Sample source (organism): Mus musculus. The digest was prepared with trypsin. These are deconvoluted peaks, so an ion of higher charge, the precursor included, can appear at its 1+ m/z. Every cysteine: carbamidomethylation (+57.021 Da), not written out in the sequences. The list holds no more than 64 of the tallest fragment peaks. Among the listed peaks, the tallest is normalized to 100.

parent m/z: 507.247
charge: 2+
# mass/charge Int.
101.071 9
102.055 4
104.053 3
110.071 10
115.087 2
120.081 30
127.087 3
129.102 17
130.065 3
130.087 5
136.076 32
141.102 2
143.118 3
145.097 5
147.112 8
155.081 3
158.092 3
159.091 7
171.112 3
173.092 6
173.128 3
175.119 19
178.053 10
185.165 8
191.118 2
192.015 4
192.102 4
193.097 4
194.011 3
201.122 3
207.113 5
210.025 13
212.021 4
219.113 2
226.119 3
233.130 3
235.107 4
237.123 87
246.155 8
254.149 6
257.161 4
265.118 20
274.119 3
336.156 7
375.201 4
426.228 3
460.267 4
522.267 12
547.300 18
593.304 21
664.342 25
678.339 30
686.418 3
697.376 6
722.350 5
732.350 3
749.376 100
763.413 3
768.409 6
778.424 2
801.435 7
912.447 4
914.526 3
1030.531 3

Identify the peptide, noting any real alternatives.
TYAMSWVR
Chance of being right: 0.99
Lower-ranked matches: none in contention

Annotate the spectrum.
104.053 [immonium M], 136.076 [immonium Y], 158.092 [y1-NH3], 159.091 [immonium W], 175.119 [y1], 207.113 [YA-CO internal], 235.107 [YA internal], 237.123 [a2], 257.161 [y2-NH3], 265.118 [b2], 274.119 [SW internal], 336.156 [b3], 460.267 [y3], 547.300 [y4], 678.339 [y5], 732.350 [y6-NH3], 749.376 [y6], 912.447 [y7]